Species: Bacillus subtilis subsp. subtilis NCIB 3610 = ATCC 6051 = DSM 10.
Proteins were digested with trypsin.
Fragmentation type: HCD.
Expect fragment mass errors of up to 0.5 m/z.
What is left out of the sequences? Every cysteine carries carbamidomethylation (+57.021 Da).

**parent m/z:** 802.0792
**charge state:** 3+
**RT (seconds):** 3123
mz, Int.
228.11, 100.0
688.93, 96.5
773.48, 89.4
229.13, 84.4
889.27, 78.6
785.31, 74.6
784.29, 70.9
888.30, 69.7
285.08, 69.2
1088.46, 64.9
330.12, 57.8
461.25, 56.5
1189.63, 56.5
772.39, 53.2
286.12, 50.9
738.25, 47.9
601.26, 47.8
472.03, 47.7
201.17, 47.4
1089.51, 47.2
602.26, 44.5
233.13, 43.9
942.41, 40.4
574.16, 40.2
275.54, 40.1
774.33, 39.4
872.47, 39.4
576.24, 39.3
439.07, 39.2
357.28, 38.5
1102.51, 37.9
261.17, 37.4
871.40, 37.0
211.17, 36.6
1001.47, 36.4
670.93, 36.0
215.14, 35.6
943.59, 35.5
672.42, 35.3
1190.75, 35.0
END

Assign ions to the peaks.
- y6, 672.42
- y7 +T, 773.48
- y8 +D, 888.30
- y9 +L, 1001.47
- y10 +S, 1088.46
- y11 +T, 1189.63
- b7, 772.39
- b8 +V, 871.40
- b9 +A, 942.41
- b10 +C, 1102.51
- y5 or b5, 601.26
- y7 isotope, 774.33
- y10 isotope, 1089.51
- y11 isotope, 1190.75

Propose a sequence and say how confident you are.
RESVENGVACLTSLDTAEAILR, probability 0.99

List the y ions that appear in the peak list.
y6, y7, y8, y9, y10 and y11.

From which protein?
Carbamoyl phosphate synthase pyrimidine-specific large chain (pyrAB, P25994), residues 1025 to 1046.

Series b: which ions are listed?
b7, b8, b9 and b10.

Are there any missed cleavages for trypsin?
The sequence shows 1: after R1.